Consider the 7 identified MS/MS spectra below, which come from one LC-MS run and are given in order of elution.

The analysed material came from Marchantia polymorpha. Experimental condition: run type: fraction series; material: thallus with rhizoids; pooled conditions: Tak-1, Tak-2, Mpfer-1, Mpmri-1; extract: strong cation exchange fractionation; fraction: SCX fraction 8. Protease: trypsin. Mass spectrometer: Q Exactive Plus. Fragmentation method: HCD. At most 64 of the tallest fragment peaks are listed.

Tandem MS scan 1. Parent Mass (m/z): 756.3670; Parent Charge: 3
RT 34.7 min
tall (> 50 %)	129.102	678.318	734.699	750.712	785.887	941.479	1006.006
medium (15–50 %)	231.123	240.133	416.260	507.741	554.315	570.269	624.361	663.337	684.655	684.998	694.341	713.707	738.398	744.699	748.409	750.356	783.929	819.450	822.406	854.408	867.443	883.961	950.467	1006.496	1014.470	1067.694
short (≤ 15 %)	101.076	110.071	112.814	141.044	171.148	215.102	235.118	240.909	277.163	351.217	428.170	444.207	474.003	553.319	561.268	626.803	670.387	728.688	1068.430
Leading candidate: VDSEKHPSSTAIM[+15.9949]ENAHGLAR as its M+1 isotope
Confidence: 0.99
Mods: oxidation on M13
Matched intensity: 39%
Taxon: Marchantia polymorpha
Observed mass: 2266.079 Da (M+1 peak)
Identified fragments:
* 110.071 = immonium H
* 215.102 = b2+
* 277.163 = y5++
* 416.260 = y4+
* 444.207 = int(PSSTA)
* 507.741 = y9++
* 553.319 = y5+
* 561.268 = b11-H2O++
* 570.269 = b11++
* 624.361 = y6+
* 626.803 = b12++
* 678.318 = b6-H2O+
* 734.699 = parent-CH4SO+++
* 738.398 = y7+
* 750.356 = parent-NH3+++
* 785.887 = y15++
* 854.408 = y16++
* 867.443 = y8+
* 1014.470 = y9+

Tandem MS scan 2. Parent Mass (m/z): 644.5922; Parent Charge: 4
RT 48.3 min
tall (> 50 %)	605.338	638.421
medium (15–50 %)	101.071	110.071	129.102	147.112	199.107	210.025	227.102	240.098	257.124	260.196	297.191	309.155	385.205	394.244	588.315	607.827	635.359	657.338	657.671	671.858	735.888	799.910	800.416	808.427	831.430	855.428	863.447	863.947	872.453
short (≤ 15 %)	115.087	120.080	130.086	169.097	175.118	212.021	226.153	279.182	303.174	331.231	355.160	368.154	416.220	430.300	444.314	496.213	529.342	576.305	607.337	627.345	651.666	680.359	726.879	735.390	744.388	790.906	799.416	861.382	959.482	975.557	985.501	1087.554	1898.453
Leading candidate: KPAPPNPEQQQQQQAEHPPLAIK as its M+1 isotope
Confidence: 0.99
Mods: none
Matched intensity: 79%
Observed mass: 2574.340 Da (M+1 peak)
Identified fragments:
* 101.071 = immonium Q
* 110.071 = immonium H
* 129.102 = y1-H2O+
* 130.086 = y1-NH3+
* 147.112 = y1+
* 169.097 = int(PA)
* 199.107 = int(PE-CO)
* 226.153 = b2+
* 227.102 = int(PE)
* 257.124 = int(QQ)
* 260.196 = y2+
* 279.182 = b3-H2O+
* 297.191 = b3+
* 303.174 = b6++
* 309.155 = int(PPN)
* 331.231 = y3+
* 355.160 = int(PEQ)
* 394.244 = b4+
* 416.220 = b8++
* 444.314 = y4+
* 588.315 = b6-NH3+
* 605.338 = b6+
* 607.337 = y11-H2O++
* 607.827 = y11-NH3++
* 638.421 = y6+
* 657.338 = y17+++
* 657.671 = y17+++ isotope
* 671.858 = y12-NH3++
* 735.390 = y13-H2O++
* 735.888 = y13-NH3++
* 744.388 = y13++
* 799.416 = y14-H2O++
* 799.910 = y14-NH3++
* 800.416 = y14-NH3++ isotope
* 808.427 = y14++
* 831.430 = b8+
* 863.447 = y15-H2O++
* 863.947 = y15-NH3++
* 872.453 = y15++
* 959.482 = b9+
* 975.557 = y9+
* 985.501 = y17++
* 1087.554 = b10+

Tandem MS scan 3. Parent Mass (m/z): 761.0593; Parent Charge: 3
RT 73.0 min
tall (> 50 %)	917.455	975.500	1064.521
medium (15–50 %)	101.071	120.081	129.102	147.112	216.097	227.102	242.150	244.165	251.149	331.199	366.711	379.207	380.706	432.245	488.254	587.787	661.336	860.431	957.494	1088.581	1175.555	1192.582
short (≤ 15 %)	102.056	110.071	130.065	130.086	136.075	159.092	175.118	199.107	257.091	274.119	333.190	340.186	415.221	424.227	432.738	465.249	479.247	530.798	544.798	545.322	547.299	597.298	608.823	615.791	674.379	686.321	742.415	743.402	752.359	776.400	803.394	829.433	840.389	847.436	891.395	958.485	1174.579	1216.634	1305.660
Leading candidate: LHQPAGGVSQIQFGGEELTSPK as its M+1 isotope
Confidence: 0.99
Mods: none
Matched intensity: 80%
Observed mass: 2280.156 Da (M+1 peak)
Identified fragments:
* 101.071 = immonium Q
* 102.056 = immonium E
* 110.071 = immonium H
* 120.081 = immonium F
* 129.102 = y1-H2O+
* 130.086 = y1-NH3+
* 147.112 = y1+
* 216.097 = int(SQ)
* 242.150 = int(QI)
* 244.165 = y2+
* 251.149 = b2+
* 331.199 = y3+
* 379.207 = b3+
* 380.706 = b8++
* 415.221 = y4-NH3+
* 424.227 = b9++
* 432.245 = y4+
* 479.247 = b10-H2O++
* 488.254 = b10++
* 544.798 = b11++
* 545.322 = y5+
* 547.299 = b5+
* 587.787 = y11-H2O++
* 608.823 = b12++
* 661.336 = b7+
* 674.379 = y6+
* 752.359 = y14-NH3++
* 829.433 = b9-H2O+
* 847.436 = b9+
* 860.431 = y8+
* 917.455 = y9+
* 957.494 = b10-H2O+
* 958.485 = b10-NH3+
* 975.500 = b10+
* 1064.521 = y10+
* 1088.581 = b11+
* 1174.579 = y11-H2O+
* 1175.555 = y11-NH3+
* 1192.582 = y11+
* 1216.634 = b12+
* 1305.660 = y12+

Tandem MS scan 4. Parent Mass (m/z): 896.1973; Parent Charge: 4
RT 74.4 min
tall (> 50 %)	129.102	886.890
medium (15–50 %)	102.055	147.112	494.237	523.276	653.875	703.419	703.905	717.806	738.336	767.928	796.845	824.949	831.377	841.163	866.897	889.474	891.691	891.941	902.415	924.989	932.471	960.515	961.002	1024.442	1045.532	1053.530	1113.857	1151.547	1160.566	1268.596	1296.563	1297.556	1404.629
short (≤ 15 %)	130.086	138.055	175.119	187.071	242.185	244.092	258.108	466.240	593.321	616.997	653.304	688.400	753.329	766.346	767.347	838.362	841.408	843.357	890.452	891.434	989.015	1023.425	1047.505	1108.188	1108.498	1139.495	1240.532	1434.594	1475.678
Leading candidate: KLAEIQARPEAVVENEAAGEADEDLDEEGKNIK as its M+1 isotope
Confidence: 0.99
Mods: none
Matched intensity: 61%
Taxon: Marchantia polymorpha
Observed mass: 3580.760 Da (M+1 peak)
Identified fragments:
* 102.055 = immonium E
* 129.102 = y1-H2O+
* 130.086 = y1-NH3+
* 147.112 = y1+
* 187.071 = int(GE)
* 242.185 = b2+
* 244.092 = int(EN)
* 258.108 = int(AGE)
* 523.276 = y9++
* 593.321 = b16+++
* 616.997 = b17+++
* 653.875 = b12++
* 688.400 = y6+
* 703.419 = b13++
* 738.336 = y13++
* 767.928 = b14++
* 824.949 = b15++
* 831.377 = y15++
* 866.897 = y16++
* 889.474 = b16++
* 891.434 = parent-H2O++++
* 891.691 = parent-NH3++++
* 891.941 = parent-NH3++++ isotope
* 902.415 = y17++
* 924.989 = b17++
* 932.471 = y8+
* 960.515 = b18++
* 989.015 = b19++
* 1045.532 = y9+
* 1053.530 = b20++
* 1113.857 = y31+++
* 1151.547 = y32+++
* 1160.566 = y10+
* 1268.596 = b24++
* 1404.629 = y12+
* 1475.678 = y13+

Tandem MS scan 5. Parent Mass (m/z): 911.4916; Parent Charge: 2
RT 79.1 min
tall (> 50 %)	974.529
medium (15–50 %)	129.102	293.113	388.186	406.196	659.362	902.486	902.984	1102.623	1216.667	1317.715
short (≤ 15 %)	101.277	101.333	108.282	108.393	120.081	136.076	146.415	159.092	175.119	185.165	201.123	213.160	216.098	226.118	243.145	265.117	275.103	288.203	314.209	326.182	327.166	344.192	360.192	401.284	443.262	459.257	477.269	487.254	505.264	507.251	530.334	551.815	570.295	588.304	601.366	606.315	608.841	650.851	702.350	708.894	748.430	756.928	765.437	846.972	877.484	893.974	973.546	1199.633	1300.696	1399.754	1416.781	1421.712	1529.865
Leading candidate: EYLVTNKPQ[+0.9840]FAEIIR
Confidence: 0.99
Mods: deamidation on Q9
Matched intensity: 88%
Observed mass: 1820.969 Da
Identified fragments:
* 120.081 = immonium F
* 136.076 = immonium Y
* 175.119 = y1+
* 185.165 = int(LV-CO)
* 201.123 = int(VT)
* 213.160 = int(LV)
* 216.098 = int(TN)
* 243.145 = int(NK)
* 265.117 = a2+
* 275.103 = b2-H2O+
* 288.203 = y2+
* 293.113 = b2+
* 314.209 = int(LVT)
* 326.182 = int(TNK-H2O)
* 344.192 = int(TNK)
* 388.186 = b3-H2O+
* 401.284 = y3+
* 406.196 = b3+
* 443.262 = int(VTNK)
* 477.269 = a4+
* 487.254 = b4-H2O+
* 505.264 = b4+
* 530.334 = y4+
* 551.815 = y9++
* 588.304 = b5-H2O+
* 601.366 = y5+
* 606.315 = b5+
* 608.841 = y10++
* 650.851 = y11-NH3++
* 659.362 = y11++
* 702.350 = b6-H2O+
* 708.894 = y12++
* 748.430 = y6+
* 756.928 = y13-NH3++
* 765.437 = y13++
* 846.972 = y14++
* 877.484 = y7+
* 902.486 = parent-H2O++
* 902.984 = parent-NH3++
* 974.529 = y8+
* 1102.623 = y9+
* 1199.633 = y10-NH3+
* 1216.667 = y10+
* 1300.696 = y11-NH3+
* 1317.715 = y11+
* 1399.754 = y12-NH3+
* 1416.781 = y12+
* 1529.865 = y13+

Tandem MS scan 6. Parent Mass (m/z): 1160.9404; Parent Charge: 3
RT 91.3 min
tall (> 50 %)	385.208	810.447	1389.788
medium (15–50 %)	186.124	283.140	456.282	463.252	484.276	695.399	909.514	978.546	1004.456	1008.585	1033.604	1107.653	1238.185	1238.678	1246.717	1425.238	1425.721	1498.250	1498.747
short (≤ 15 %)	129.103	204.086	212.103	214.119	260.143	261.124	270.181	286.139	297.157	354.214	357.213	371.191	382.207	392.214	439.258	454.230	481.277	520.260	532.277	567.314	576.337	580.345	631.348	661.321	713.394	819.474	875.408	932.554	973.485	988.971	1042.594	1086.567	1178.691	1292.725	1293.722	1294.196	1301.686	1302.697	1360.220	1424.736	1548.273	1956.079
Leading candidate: VGLDVFEDEPYMKPGLGELPNAVVVPHIASASK as its M+2 isotope
Confidence: 0.99
Mods: none
Matched intensity: 83%
Taxon: Marchantia polymorpha
Observed mass: 3479.799 Da (M+2 peak)
Identified fragments:
* 129.103 = a2+
* 212.103 = int(PN)
* 260.143 = int(MK)
* 261.124 = int(PY)
* 270.181 = b3+
* 283.140 = int(PNA)
* 286.139 = int(GLD)
* 357.213 = a4+
* 382.207 = int(PNAV)
* 385.208 = b4+
* 392.214 = y4+
* 454.230 = int(ELPN)
* 456.282 = a5+
* 463.252 = y5+
* 481.277 = int(PNAVV)
* 484.276 = b5+
* 520.260 = int(PYMK)
* 567.314 = int(PGLGEL)
* 576.337 = y6+
* 580.345 = int(PNAVVV)
* 631.348 = b6+
* 695.399 = y14++
* 713.394 = y7+
* 810.447 = y8+
* 875.408 = b8+
* 909.514 = y9+
* 978.546 = y20++
* 988.971 = b18++
* 1004.456 = b9+
* 1008.585 = y10+
* 1033.604 = y21-H2O++
* 1042.594 = y21++
* 1107.653 = y11+
* 1178.691 = y12+
* 1238.185 = y24++
* 1238.678 = y24++ isotope
* 1292.725 = y13+
* 1293.722 = y13+ isotope
* 1294.196 = y25-NH3++
* 1302.697 = y25++
* 1360.220 = y26++
* 1389.788 = y14+
* 1424.736 = y27++
* 1425.238 = y27++ isotope
* 1498.250 = y28++
* 1498.747 = y28++ isotope
* 1956.079 = y20+

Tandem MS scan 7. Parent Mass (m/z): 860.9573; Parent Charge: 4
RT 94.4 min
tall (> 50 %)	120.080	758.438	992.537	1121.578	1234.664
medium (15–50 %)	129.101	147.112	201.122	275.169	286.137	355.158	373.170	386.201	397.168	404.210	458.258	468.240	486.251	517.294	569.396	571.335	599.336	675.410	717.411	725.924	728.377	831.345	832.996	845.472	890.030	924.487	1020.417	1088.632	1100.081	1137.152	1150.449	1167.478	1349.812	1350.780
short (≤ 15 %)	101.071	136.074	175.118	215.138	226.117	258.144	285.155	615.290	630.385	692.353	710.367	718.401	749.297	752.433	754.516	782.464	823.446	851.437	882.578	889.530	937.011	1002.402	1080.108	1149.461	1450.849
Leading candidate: QNMGFGNVGDFPPSDVLTLTPEQLQGKPVLLK as its M+1 isotope
Confidence: 0.90
Mods: none
Matched intensity: 53%
Taxon: Marchantia polymorpha
Observed mass: 3439.800 Da (M+1 peak)
Identified fragments:
* 101.071 = a1+
* 120.080 = immonium F
* 129.101 = y1-H2O+
* 147.112 = y1+
* 215.138 = int(LT)
* 355.158 = int(PEQ)
* 397.168 = int(PPSD)
* 468.240 = int(PEQL)
* 569.396 = y5+
* 675.410 = y12++
* 717.411 = y13-NH3++
* 725.924 = y13++
* 749.297 = b7+
* 754.516 = y7+
* 758.438 = y21+++
* 782.464 = y14++
* 831.345 = b8-NH3+
* 832.996 = y15++
* 882.578 = y8+
* 889.530 = y16++
* 890.030 = y16++ isotope
* 1002.402 = b10-H2O+
* 1020.417 = b10+
* 1080.108 = y20-NH3++
* 1088.632 = y20++
* 1137.152 = y21++
* 1149.461 = b11-H2O+
* 1150.449 = b11-NH3+
* 1167.478 = b11+
* 1349.812 = y12+
* 1450.849 = y13+